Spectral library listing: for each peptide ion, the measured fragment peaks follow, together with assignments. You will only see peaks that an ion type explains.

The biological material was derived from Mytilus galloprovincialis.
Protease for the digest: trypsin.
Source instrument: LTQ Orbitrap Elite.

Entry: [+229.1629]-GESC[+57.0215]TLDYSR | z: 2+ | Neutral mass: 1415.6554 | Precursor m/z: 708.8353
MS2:
112.0867 ... 7 imm. R-NH3
133.0429 ... 7 imm. C(cam)
136.0757 ... 47 imm. Y
158.0925 ... 17 y1-NH3
175.1191 ... 57 y1
223.1078 ... 6 int(YS-CO)
230.1704 ... 47 tag ion
245.1246 ... 27 y2-NH3
248.0698 ... 6 int(SC[+57.0215])
251.1029 ... 17 int(YS)
262.0852 ... 5 int(C[+57.0215]T)
262.1508 ... 14 y2
287.1915 ... 11 b1
330.1663 ... 6 int(TLD)
331.1076 ... 5 int(SC[+57.0215]T-H2O)
349.1174 ... 5 int(SC[+57.0215]T)
388.2394 ... 13 a2
407.2037 ... 11 y3-H2O
408.1870 ... 10 y3-NH3
416.2344 ... 22 b2
425.2144 ... 100 y3
475.2711 ... 5 a3
490.1957 ... 6 int(C[+57.0215]TLD)
503.2658 ... 18 b3
523.2145 ... 8 y4-NH3
540.2418 ... 8 y4
635.3010 ... 23 a4
653.3250 ... 7 y5
663.2967 ... 32 b4
736.3507 ... 24 a5
746.3307 ... 9 b5-H2O
754.3720 ... 4 y6
764.3440 ... 38 b5
849.4282 ... 5 a6
877.4318 ... 8 b6
914.4011 ... 4 y7
992.4551 ... 65 b7
1001.4324 ... 15 y8
1416.6614 ... 19 prec
Estimated confidence: 0.99

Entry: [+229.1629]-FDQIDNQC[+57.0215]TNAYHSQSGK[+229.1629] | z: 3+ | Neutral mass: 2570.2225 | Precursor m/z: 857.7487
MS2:
101.0704 ... 6 imm. Q
110.0712 ... 80 imm. H
133.0427 ... 8 imm. C(cam)
136.0756 ... 15 imm. Y
216.0978 ... 11 int(TN)
225.0980 ... 14 int(HS)
230.0767 ... 10 int(DN)
230.1701 ... 77 tag ion
273.1346 ... 11 int(YH-CO)
301.1292 ... 12 int(YH)
349.2443 ... 7 a1
358.1355 ... 4 int(DNQ)
376.1282 ... 5 int(C[+57.0215]TN)
376.2755 ... 14 y1
377.2390 ... 12 b1
433.2971 ... 23 y2
492.2654 ... 65 b2
520.3295 ... 49 y3
592.3287 ... 16 a3
620.3239 ... 84 b3
631.3591 ... 10 y4-NH3
648.3872 ... 29 y4
705.4117 ... 21 a4
717.4073 ... 5 y5-H2O
733.4084 ... 54 b4
735.4196 ... 100 y5
848.4348 ... 82 b5
854.4640 ... 8 y6-H2O
872.4772 ... 36 y6
934.4805 ... 7 a6
962.4765 ... 46 b6
1035.5464 ... 9 y7
1062.5431 ... 9 a7
1073.5049 ... 6 b7-NH3
1090.5333 ... 32 b7
1250.5593 ... 5 b8
1465.6503 ... 12 b10
Estimated confidence: 0.99

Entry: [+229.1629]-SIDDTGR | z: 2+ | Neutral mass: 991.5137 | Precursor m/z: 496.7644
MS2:
112.0868 ... 11 imm. R-NH3
158.0926 ... 34 y1-NH3
175.1191 ... 64 y1
215.1140 ... 18 y2-NH3
230.1703 ... 88 tag ion
232.1406 ... 15 y2
289.2078 ... 11 a1
316.1621 ... 9 y3-NH3
317.2025 ... 23 b1
333.1882 ... 100 y3
344.1454 ... 7 int(IDD)
402.2910 ... 8 a2
430.2867 ... 16 b2
431.1888 ... 6 y4-NH3
448.2154 ... 38 y4
545.3132 ... 41 b3
546.2150 ... 7 y5-NH3
563.2429 ... 8 y5
660.3402 ... 75 b4
676.3275 ... 13 y6
761.3873 ... 7 b5
Estimated confidence: 0.99

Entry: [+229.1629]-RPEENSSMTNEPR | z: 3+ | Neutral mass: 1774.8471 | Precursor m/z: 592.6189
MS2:
102.0538 ... 10 imm. E
104.0519 ... 12 imm. M
112.0858 ... 5 imm. R-NH3
158.0910 ... 9 y1-NH3
175.1176 ... 26 y1
199.1063 ... 4 int(PE-CO)
216.0962 ... 6 int(TN)
226.0803 ... 4 int(EN-H2O)
227.1008 ... 5 int(PE)
230.1682 ... 7 tag ion
244.0911 ... 6 int(EN)
254.1587 ... 4 y2-H2O
255.1431 ... 41 y2-NH3
272.1695 ... 100 y2
386.2684 ... 5 b1
471.7425 ... 7 b6++
584.3659 ... 8 a3
595.3345 ... 20 b3-NH3
612.3607 ... 9 b3
616.3004 ... 34 y5
688.3209 ... 5 b10++
724.3774 ... 17 b4-NH3
747.3396 ... 17 y6
834.3708 ... 17 y7
838.4169 ... 6 b5-NH3
855.4396 ... 13 b5
921.4015 ... 13 y8
1001.5125 ... 34 a7
1029.5063 ... 50 b7
1035.4399 ... 5 y9
1132.5472 ... 7 a8
1160.5452 ... 16 b8
1233.5958 ... 8 a9
1243.5830 ... 19 b9-H2O
1261.5917 ... 11 b9
1390.5789 ... 10 y12
1775.8367 ... 8 prec
Estimated confidence: 0.99